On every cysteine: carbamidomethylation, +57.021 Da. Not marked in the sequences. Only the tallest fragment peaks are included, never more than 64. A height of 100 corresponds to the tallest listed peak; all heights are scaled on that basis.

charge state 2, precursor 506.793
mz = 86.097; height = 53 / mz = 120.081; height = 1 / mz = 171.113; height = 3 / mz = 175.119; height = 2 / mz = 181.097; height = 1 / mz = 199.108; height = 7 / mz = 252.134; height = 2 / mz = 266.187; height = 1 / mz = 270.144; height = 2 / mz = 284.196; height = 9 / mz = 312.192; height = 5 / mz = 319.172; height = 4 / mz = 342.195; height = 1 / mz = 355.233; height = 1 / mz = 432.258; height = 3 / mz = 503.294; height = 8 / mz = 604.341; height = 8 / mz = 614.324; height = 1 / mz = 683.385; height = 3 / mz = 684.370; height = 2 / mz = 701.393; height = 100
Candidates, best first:
#1 [Formyl]-LGLPTAISGR: 85%
Modifications: formylation on the N-terminus
Calculated mass: 1011.5713 Da
Explained intensity: 98%
Backbone bonds with an ion: 7 of 9
Assigned peaks:
mz = 86.097; height = 53; annotation = Imm-L/I / mz = 120.081; height = 1; annotation = none / mz = 171.113; height = 3; annotation = a2 / mz = 175.119; height = 2; annotation = y1 / mz = 181.097; height = 1; annotation = b2-H2O / mz = 199.108; height = 7; annotation = b2 / mz = 252.134; height = 2; annotation = int. PTA-H2O / mz = 266.187; height = 1; annotation = none / mz = 270.144; height = 2; annotation = int. PTA / mz = 284.196; height = 9; annotation = a3 / mz = 312.192; height = 5; annotation = b3 / mz = 319.172; height = 4; annotation = y3 / mz = 342.195; height = 1; annotation = y7-H2O^2 / mz = 355.233; height = 1; annotation = none / mz = 432.258; height = 3; annotation = y4 / mz = 503.294; height = 8; annotation = y5 / mz = 604.341; height = 8; annotation = y6 / mz = 614.324; height = 1; annotation = none / mz = 683.385; height = 3; annotation = y7-H2O / mz = 684.370; height = 2; annotation = y7-NH3 / mz = 701.393; height = 100; annotation = y7

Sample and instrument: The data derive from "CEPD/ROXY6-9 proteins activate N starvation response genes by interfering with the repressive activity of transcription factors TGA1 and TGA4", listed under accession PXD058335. The sample was taken from Arabidopsis thaliana. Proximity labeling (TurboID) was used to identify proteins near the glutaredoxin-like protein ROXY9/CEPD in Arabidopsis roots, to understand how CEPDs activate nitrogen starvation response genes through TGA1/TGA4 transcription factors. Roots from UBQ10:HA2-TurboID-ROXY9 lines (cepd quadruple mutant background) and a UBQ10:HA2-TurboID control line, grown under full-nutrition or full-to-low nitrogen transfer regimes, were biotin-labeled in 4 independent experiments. Sample details: strain: Col-0; material: root; treatment: biotin 150 µM, 1 h; extract: streptavidin pull-down of biotinylated proteins. Enzyme used for proteolysis: trypsin. Spectra from Q Exactive HF. The software merged each recognised isotope cluster into one peak at charge 1.